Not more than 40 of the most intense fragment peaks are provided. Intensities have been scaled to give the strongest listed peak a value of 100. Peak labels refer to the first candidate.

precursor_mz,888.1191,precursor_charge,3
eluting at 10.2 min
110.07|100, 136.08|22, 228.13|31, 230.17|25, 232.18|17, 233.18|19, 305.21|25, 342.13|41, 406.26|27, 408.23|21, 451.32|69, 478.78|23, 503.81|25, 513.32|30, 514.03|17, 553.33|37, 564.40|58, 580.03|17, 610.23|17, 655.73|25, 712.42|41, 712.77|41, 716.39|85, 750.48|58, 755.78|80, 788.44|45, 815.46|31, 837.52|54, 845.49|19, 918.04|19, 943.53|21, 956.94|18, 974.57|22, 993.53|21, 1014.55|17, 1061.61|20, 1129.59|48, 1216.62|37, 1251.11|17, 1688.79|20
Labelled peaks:
- y1, 451.32
- y2, 564.40
- y3, 750.48
- y4, 837.52
- y5, 974.57
- b1, 406.26
- b2, 553.33
- b3, 716.39
- b4, 815.46
- b5, 943.53
- b6, 1014.55
- b7, 1129.59
- b8, 1216.62
- b12, 1688.79
- b14++, 956.94
- y5-H2O++, 478.78
- internal-VQ, 228.13
- internal-PED, 342.13
- internal-PEDMH, 610.23
- immonium H, 110.07
- immonium Y, 136.08
- cleaved tag, 305.21
Putative peptide: [TMTpro]-TFYVQADSPEDMHSWIK[TMTpro] (99%)
Mods: a TMTpro tag on the N-terminus and a TMTpro tag on K17
Formula: C109[13C]14H182N24[15N]4O35S
Share of listed intensity explained: 63%
Neutral mass: 2661.335 Da
Order not shown by the fragments: P9-M12

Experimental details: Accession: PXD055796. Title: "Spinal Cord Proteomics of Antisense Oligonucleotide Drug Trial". The biological source of the sample is Homo sapiens. Recorded for this sample: run type: fraction series; material: spinal cord tissue; extract: high-pH reversed-phase peptide fraction; fraction: 87. Proteolysis was carried out with trypsin. MS instrument: Orbitrap Astral | fragmentation: HCD.